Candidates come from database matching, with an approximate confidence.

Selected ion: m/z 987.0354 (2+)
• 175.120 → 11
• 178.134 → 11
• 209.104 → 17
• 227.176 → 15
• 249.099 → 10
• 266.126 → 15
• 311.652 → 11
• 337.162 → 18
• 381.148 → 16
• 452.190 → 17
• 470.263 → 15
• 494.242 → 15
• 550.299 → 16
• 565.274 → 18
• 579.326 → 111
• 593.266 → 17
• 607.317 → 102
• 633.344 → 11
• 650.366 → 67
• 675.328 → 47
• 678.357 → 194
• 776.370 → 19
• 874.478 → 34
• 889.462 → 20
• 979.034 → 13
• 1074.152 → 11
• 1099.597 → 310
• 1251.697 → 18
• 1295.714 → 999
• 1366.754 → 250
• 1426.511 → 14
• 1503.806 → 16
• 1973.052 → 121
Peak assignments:
175.120 y1
675.328 y6
776.370 y7
889.462 y8
1099.597 y10
550.299 y10^2+
1295.714 y12
1366.754 y13
1503.806 y14
227.176 b2
470.263 b4
607.317 b5
678.357 b6
874.478 b8
579.326 a5
650.366 a6
1973.052 precursor
209.104 internal-HA
266.126 internal-QH
337.162 internal-QHA
452.190 internal-DQHA
Best match: LLDQHAPVPILTPSGQMR, probability 99%
Calculated mass: 1972.0564 Da
Intensity explained: 94%
Bond coverage: 9 of 17
Protein: Transporter (LOC113508023, A0A7E5X284)
Position in protein: 32-49
Organism: Trichoplusia ni
Precursor neutral mass: 1972.056 Da

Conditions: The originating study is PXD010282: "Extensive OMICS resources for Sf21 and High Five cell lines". The study's record names Spodoptera frugiperda and Trichoplusia ni. Recorded for this sample: strain: High Five; material: cells; extract: tryptic peptides, high pH reversed-phase prefractionated; method: MaxQuant Andromeda peak list, HCD FTMS. Peptides were produced with trypsin as the protease. Charge deconvolution was applied to those fragments whose charge was readable.